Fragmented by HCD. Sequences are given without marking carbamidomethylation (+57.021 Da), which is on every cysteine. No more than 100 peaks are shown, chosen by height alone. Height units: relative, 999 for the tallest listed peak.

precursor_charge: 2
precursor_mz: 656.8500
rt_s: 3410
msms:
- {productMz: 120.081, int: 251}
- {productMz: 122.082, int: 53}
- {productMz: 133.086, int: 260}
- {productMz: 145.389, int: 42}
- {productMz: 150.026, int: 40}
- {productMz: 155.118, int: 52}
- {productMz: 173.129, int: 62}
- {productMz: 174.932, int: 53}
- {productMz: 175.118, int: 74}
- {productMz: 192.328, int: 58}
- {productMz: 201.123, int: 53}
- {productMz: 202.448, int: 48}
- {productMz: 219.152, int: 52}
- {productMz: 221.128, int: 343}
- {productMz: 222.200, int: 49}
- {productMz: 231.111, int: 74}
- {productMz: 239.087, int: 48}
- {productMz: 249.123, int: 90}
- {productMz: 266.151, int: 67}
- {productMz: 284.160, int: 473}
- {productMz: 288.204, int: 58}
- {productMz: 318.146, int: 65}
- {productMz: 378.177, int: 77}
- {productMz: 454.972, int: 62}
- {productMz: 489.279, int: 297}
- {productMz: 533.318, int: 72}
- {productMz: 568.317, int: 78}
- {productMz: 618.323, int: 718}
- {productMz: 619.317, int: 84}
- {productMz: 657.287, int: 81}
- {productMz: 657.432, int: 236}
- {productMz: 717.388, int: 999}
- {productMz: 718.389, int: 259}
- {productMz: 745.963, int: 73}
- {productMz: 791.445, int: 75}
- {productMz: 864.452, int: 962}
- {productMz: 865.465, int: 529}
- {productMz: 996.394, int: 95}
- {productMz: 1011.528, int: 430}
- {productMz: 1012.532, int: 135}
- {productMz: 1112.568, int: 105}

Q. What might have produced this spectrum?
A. LSTFFVENSLR
Reliability: high

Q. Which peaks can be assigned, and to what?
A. [(175.118, "y1"), (288.204, "y2"), (489.279, "y4"), (618.323, "y5"), (717.388, "y6"), (864.452, "y7"), (1011.528, "y8"), (1112.568, "y9"), (201.123, "b2"), (284.160, "b3-H2O"), (173.129, "a2"), (221.128, "int(TF-CO)"), (231.111, "int(TF-H2O)"), (249.123, "int(TF)"), (120.081, "immonium F"), (718.389, "y6 isotope"), (1012.532, "y8 isotope")]

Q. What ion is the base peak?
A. Peak m/z 717.388 -> y6: the last 6 residues (VENSLR), charge 1+.

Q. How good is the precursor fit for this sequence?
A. Error in ppm: +2.4 (calculated m/z 656.8484).

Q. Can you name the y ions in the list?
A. y1, y2, y4, y5, y6, y7, y8 and y9.